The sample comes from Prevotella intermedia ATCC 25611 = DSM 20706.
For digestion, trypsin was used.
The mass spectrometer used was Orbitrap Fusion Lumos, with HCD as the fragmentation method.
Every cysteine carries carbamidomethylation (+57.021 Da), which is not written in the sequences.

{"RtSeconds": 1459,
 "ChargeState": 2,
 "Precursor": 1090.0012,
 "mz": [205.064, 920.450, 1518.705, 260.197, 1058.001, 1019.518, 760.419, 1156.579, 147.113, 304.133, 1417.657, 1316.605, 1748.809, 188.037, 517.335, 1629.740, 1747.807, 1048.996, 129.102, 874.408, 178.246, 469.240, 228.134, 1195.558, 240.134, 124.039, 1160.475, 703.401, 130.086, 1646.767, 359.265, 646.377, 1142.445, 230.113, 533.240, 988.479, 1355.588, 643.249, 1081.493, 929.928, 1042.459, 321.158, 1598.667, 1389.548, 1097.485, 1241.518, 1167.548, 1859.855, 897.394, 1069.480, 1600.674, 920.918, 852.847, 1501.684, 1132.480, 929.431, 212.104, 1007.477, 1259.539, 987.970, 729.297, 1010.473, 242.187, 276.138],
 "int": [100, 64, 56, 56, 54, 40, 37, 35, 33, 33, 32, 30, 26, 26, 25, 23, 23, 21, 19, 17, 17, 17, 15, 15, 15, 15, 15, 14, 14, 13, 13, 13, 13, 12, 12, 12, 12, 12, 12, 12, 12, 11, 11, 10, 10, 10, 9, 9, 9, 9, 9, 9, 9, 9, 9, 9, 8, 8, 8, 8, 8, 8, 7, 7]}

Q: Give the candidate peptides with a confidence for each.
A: GM(+15.99)VQTQTTCHVCGGEGTVIK
ID confidence: confident, 99%

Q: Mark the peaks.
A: y1-18 129.102 | y1-17 130.086 | y1 147.113 | b2 205.064 | internal-QT-18 212.104 | internal-VQ 228.134 | internal-QT 230.113 | b3-64 240.134 | y2-18 242.187 | y2 260.197 | a3 276.138 | b3 304.133 | y3 359.265 | b5-64 469.240 | y5 517.335 | b5 533.240 | y6 646.377 | y7 703.401 | y8 760.419 | y16^2 874.408 | y9 920.450 | y17-18^2 929.431 | y17-17^2 929.928 | y18^2 987.970 | y18^2 13C 988.479 | y10 1019.518 | prec-64^2 1058.001 | prec-17^2 1081.493 | a10 1132.480 | y11 1156.579 | b10 1160.475 | b11-64 1195.558 | y12 1316.605 | b12-64 1355.588 | y13 1417.657 | y14-17 1501.684 | y14 1518.705 | b15-64 1598.667 | y15-17 1629.740 | y15 1646.767 | y16 1747.807 | y16 13C 1748.809

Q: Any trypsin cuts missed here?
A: No site was missed.

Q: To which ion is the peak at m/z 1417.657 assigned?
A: At m/z 1417.657 the ion is y13, which denotes the last 13 residues (TCHVCGGEGTVIK), charge 1+.

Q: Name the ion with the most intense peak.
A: m/z 205.064 represents b2, namely the first 2 residues (GM), charge 1+.

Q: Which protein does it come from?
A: Chaperone protein DnaJ (dnaJ, A0AAJ3RG28), residues 188 to 207.